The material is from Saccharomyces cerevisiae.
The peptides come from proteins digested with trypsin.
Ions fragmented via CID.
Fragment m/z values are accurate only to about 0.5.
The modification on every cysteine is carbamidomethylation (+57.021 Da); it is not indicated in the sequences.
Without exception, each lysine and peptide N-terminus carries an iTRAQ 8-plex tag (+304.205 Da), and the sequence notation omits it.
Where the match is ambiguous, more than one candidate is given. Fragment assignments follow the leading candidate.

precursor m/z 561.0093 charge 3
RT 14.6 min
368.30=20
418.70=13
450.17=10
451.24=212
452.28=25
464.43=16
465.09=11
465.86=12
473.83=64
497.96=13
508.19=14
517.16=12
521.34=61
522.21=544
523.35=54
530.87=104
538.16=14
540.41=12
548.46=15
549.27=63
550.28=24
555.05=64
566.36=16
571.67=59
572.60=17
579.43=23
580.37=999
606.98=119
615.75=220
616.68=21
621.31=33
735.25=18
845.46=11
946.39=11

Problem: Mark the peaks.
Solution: 451.24 -> y1, 452.28 -> y1 isotope, 473.83 -> b6++, 522.21 -> y2, 523.35 -> y2 isotope, 530.87 -> b7++, 555.05 -> prec-H2O+++, 580.37 -> b8++, 606.98 -> b9-H2O++, 615.75 -> b9++, 621.31 -> y3

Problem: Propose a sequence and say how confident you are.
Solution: {"IIAENTNVAK": "confident, 99%"}

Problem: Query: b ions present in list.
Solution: b6, b7, b8 and b9.

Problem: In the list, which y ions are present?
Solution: y1, y2 and y3.